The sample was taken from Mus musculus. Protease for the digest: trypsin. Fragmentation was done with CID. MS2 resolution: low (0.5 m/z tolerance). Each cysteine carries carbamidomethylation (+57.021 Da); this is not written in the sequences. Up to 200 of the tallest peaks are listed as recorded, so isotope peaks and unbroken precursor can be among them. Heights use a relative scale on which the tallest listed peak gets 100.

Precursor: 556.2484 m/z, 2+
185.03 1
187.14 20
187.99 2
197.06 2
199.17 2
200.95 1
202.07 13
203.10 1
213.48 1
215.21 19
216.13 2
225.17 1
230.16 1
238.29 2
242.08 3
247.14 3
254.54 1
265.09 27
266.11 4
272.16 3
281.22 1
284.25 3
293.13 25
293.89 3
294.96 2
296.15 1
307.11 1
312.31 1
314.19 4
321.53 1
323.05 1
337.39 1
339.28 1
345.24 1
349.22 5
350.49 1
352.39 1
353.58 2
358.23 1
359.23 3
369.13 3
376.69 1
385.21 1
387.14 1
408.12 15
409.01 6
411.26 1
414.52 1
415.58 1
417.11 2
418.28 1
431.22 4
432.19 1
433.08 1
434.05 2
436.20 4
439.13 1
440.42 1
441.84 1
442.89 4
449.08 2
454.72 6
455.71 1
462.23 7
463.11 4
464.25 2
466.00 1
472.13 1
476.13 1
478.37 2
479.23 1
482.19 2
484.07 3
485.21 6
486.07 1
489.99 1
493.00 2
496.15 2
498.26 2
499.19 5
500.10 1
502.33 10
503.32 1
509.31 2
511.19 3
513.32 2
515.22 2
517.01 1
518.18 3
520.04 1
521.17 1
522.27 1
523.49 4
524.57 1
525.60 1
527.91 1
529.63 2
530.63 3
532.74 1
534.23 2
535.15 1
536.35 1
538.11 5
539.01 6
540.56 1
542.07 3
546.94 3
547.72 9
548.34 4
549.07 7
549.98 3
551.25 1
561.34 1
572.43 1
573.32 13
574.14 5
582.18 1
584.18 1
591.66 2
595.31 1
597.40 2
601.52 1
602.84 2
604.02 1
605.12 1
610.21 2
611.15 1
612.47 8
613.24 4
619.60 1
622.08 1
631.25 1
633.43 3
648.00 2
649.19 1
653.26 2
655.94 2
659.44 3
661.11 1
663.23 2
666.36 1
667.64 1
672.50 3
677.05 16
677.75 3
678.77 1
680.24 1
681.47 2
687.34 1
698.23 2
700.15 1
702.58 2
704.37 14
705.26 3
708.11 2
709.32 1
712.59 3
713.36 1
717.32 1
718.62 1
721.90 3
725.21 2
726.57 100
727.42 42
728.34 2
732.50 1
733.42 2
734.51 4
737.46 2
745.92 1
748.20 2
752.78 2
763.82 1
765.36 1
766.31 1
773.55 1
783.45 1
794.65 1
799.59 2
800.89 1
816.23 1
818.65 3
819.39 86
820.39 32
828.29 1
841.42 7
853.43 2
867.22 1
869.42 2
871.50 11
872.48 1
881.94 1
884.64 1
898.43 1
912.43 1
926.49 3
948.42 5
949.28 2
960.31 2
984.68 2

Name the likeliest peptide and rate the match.
YEDMAAFMK[+6.0201]
Certainty: secure

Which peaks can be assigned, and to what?
265.09 a2, 284.25 y2, 293.13 b2, 408.12 b3, 431.22 y3, 432.19 y3 M+1, 485.21 y4-NH3, 486.07 y4-NH3 M+1, 502.33 y4, 503.32 y4 M+1, 511.19 a4, 573.32 y5, 574.14 y5 M+1, 610.21 b5, 704.37 y6, 705.26 y6 M+1, 819.39 y7, 820.39 y7 M+1, 948.42 y8, 949.28 y8 M+1

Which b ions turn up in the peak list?
b2, b3 and b5.

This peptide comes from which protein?
14-3-3 protein sigma (Sfn, O70456), residues 19 to 27.